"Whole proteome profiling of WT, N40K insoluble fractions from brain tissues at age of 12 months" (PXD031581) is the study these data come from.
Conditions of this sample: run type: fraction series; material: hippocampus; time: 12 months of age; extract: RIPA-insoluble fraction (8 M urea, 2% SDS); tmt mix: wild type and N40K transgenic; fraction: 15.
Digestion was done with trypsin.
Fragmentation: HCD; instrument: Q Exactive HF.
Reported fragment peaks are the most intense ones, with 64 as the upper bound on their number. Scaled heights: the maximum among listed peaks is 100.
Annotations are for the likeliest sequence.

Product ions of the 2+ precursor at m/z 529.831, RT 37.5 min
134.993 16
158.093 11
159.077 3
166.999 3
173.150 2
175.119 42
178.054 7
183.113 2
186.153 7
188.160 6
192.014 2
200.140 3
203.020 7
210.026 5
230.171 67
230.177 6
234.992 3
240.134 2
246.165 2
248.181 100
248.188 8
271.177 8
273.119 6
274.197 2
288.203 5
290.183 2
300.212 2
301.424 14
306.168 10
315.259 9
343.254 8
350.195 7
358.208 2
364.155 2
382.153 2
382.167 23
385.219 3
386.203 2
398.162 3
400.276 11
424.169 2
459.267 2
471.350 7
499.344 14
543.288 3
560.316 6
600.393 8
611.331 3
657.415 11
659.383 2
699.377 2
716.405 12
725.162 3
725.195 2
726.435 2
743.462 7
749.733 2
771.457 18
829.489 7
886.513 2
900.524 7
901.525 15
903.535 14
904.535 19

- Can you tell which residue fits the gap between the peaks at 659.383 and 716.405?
  Gap of 57.022 observed, consistent with residue mass 57.021 for glycine (G).

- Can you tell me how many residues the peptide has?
  Peptide length = 8 residues.

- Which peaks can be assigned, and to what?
  y1-NH3 (158.093); y1 (175.119); tag ion (230.171); y2-NH3 (271.177); internal TGN (273.119); y2 (288.203); a1 (315.259); b1 (343.254); y7-NH3++ (350.195); y3-NH3 (385.219); internal TGNI (386.203); b2 (400.276); y4 (459.267); a3 (471.350); b3 (499.344); y5-NH3 (543.288); y5 (560.316); b4 (600.393); b5 (657.415); y6 (659.383); y7-NH3 (699.377); y7 (716.405); a6 (743.462); b6 (771.457)

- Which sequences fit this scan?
  [TMT6plex]-LGVTGNIR (secure, 99%)

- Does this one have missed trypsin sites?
  Missed cleavages: none.